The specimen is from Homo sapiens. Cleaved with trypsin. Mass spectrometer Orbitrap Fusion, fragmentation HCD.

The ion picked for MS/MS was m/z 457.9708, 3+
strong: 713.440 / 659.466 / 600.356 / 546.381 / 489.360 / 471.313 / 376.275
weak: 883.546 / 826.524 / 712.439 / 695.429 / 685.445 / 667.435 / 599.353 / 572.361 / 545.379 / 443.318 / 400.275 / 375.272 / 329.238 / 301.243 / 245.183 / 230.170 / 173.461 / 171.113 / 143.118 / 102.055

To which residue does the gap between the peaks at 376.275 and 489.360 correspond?
Difference 113.085, in line with leucine or isoleucine (L/I) (residue mass 113.084).

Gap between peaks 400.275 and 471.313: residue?
Observed 71.038, residue mass 71.037, matched to alanine (A).

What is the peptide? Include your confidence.
[+229.1629]-VAAEILGIK[+229.1629], probability 0.99

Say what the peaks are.
102.055 → immonium E
143.118 → int(LG-28)
171.113 → int(LG)
230.170 → tag ion
245.183 → y2(2+)
301.243 → a1
329.238 → b1
376.275 → y1
400.275 → b2
443.318 → a3
471.313 → b3
489.360 → y2
546.381 → y3
572.361 → a4
600.356 → b4
659.466 → y4
685.445 → a5
695.429 → b5-18
713.440 → b5
826.524 → b6
883.546 → b7